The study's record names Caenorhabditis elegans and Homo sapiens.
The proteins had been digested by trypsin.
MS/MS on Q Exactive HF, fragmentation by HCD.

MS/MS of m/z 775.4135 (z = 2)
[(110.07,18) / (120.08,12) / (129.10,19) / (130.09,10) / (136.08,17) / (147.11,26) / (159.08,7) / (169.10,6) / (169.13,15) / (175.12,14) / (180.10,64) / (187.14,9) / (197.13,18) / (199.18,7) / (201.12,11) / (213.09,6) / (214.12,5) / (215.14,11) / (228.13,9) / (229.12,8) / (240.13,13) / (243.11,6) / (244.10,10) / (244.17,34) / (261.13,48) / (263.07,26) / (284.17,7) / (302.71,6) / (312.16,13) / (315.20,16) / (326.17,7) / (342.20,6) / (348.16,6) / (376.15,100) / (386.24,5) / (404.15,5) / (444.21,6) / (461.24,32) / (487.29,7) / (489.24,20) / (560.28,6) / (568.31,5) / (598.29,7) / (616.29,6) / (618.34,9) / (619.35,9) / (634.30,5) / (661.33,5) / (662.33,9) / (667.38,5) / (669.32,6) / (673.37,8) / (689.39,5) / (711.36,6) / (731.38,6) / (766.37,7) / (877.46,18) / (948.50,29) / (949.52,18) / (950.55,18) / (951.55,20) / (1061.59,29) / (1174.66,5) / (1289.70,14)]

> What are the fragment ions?
  147.11 y1
  244.17 y2
  315.20 y3
  386.24 y4
  487.29 y5
  689.39 y7
  877.46 y9
  948.50 y10
  1061.59 y11
  1174.66 y12
  1289.70 y13
  261.13 b2
  376.15 b3
  489.24 b4
  673.37 b6
  129.10 y1-H2O
  130.09 y1-NH3
  197.13 b2-CH4SO
  312.16 b3-CH4SO
  348.16 a3
  461.24 a4
  169.10 internal AP
  201.12 internal DI-CO
  229.12 internal DI
  240.13 internal AAP
  263.07 internal M[+15.9949]D
  342.20 internal DIL

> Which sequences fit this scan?
LM[+15.9949]DILATSTTTAAPK
Assignment confidence: 0.99

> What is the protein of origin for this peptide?
Dynein light intermediate chain (dli-1, G5ED34, Caenorhabditis elegans), residues 360 to 374.